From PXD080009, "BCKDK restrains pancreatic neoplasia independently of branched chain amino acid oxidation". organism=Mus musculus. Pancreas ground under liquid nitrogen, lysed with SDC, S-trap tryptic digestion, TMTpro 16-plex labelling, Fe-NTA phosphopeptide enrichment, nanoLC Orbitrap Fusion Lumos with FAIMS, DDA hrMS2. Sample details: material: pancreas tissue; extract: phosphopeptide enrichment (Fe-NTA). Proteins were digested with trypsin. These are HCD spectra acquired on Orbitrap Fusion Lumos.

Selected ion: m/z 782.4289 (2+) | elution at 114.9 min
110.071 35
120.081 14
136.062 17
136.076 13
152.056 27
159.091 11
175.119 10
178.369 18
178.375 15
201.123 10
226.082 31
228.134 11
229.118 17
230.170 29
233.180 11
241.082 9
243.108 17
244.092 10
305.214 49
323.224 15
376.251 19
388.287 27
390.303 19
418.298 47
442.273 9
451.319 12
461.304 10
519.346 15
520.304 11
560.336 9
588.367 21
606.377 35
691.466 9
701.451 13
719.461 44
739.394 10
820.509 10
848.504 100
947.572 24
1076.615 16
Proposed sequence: (tmtpro)-ITSLEVENQNL
Estimated probability: 99%
Mods: a TMTpro tag on the N-terminus
Calculated mass: 1562.8476 Da
Backbone bonds with an ion: 7 of 10
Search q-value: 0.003
Observed mass: 1562.843 Da
Peptide ends: one end was not made by the enzyme
Order not fixed by the main ion series: N8-L11
Annotated peaks: b5 (848.504), intact tag (305.214), b1 (418.298), b4 (719.461), b3 (606.377), int EN-H2O (226.082), b6 (947.572), b3-H2O (588.367), a1 (390.303), int NQ (243.108), y2-NH3 (229.118), b7 (1076.615), b2 (519.346), b4-H2O (701.451), y2-H2O (228.134), int EN (244.092), a5 (820.509), int SL (201.123), a4 (691.466)